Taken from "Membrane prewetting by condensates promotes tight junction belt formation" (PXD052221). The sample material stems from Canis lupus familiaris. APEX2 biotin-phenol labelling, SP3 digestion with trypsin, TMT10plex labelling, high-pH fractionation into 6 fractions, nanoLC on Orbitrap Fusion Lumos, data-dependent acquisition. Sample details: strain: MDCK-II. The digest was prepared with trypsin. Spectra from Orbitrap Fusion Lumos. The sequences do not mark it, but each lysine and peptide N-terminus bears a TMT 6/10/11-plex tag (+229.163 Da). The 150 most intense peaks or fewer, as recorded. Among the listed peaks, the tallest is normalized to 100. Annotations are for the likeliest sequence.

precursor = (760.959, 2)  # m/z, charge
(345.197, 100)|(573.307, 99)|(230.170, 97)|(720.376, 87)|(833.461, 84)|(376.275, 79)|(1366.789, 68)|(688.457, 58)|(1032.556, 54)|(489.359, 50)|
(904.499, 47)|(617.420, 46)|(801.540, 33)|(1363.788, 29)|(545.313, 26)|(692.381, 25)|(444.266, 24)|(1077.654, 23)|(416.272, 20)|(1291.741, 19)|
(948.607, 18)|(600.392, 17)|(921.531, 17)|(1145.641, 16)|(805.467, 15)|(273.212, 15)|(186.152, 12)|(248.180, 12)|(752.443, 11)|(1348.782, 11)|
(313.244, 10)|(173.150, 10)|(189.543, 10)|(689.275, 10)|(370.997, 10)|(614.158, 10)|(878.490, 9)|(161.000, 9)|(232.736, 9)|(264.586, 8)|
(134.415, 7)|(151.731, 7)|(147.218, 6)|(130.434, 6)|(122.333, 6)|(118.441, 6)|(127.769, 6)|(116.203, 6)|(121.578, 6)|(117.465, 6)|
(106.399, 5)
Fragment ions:
y1 +K	376.28
y2 +L	489.36
y3 +Q	617.42
y4 +A	688.46
y5 +L	801.54
y6 +F	948.61
y7 +E	1077.65
b1 +D	345.20
b2 +V	444.27
b3 +E	573.31
b4 +F	720.38
b5 +L	833.46
b6 +A	904.50
b7 +Q	1032.56
b8 +L	1145.64
y3-NH3	600.39
a2	416.27
a3	545.31
a4	692.38
a5	805.47
parent-NH3++	752.44
intact tag	230.17
Putative peptide: DVEFLAQLK - firm, 99%
Chemical formula: C65[13C]8H119N13[15N]2O19 | Theoretical neutral mass: 1519.9016 Da | Cleavages seen: 8 of 8 | Precursor neutral mass: 1519.903 Da | Residues whose order the peaks leave open: none